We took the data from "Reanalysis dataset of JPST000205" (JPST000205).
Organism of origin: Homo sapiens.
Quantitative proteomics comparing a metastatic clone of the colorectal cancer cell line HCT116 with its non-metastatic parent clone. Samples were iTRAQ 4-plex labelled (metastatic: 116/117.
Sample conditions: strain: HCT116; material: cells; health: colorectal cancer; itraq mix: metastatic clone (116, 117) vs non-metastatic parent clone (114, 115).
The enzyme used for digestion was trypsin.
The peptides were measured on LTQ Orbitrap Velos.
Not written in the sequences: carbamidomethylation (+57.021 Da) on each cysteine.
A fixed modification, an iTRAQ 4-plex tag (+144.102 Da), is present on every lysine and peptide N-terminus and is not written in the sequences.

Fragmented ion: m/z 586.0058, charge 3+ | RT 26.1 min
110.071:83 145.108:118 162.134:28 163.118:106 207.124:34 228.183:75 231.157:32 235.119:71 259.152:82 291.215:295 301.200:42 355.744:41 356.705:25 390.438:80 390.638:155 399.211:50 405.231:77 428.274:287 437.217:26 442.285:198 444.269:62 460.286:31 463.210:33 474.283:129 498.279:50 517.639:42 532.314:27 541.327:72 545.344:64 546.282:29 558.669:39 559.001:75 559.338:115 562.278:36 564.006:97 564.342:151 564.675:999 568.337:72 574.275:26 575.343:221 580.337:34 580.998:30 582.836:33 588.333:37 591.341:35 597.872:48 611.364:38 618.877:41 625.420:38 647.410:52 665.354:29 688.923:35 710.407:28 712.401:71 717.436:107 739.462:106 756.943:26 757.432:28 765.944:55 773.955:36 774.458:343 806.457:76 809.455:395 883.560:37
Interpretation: NGM[+15.9949]VLKPHFHK
ID confidence: very strong
Elemental formula: C72[13C]9H130N21[15N]3O17S | Explained intensity: 55% | Cleavages seen: 9 of 10 | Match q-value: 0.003 | Protein: Large ribosomal subunit protein eL13 (RPL13, P26373) | Location: 6-16 | Protein's organism: Homo sapiens | Precursor neutral mass: 1754.996 Da | Residues whose order the peaks leave open: G2-M3
Assigned peaks:
110.071 83 imm(H)
145.108 118 whole tag
162.134 28 ?
163.118 106 ?
207.124 34 ?
228.183 75 ?
231.157 32 a(1)+
235.119 71 ?
259.152 82 b(1)+
291.215 295 y(1)+
301.200 42 ?
355.744 41 ?
356.705 25 y(4)++
390.438 80 ?
390.638 155 ?
399.211 50 b(3)-CH4SO+
405.231 77 y(5)++
428.274 287 y(2)+
437.217 26 ?
442.285 198 ?
444.269 62 ?
460.286 31 ?
463.210 33 b(3)+
474.283 129 b(6)++
498.279 50 b(4)-CH4SO+
517.639 42 ?
532.314 27 ?
541.327 72 y(6)++
545.344 64 ?
546.282 29 ?
558.669 39 ?
559.001 75 ?
559.338 115 ?
562.278 36 b(4)+
564.006 97 ?
564.342 151 ?
564.675 999 prec-CH4SO+++
568.337 72 ?
574.275 26 ?
575.343 221 y(3)+
580.337 34 prec-NH3+++
580.998 30 ?
582.836 33 ?
588.333 37 ?
591.341 35 b(8)++
597.872 48 y(7)++
611.364 38 b(5)-CH4SO+
618.877 41 ?
625.420 38 ?
647.410 52 y(8)++
665.354 29 ?
688.923 35 ?
710.407 28 ?
712.401 71 y(4)+
717.436 107 ?
739.462 106 ?
756.943 26 ?
757.432 28 ?
765.944 55 ?
773.955 36 ?
774.458 343 ?
806.457 76 ?
809.455 395 y(5)+
883.560 37 b(6)-CH4SO+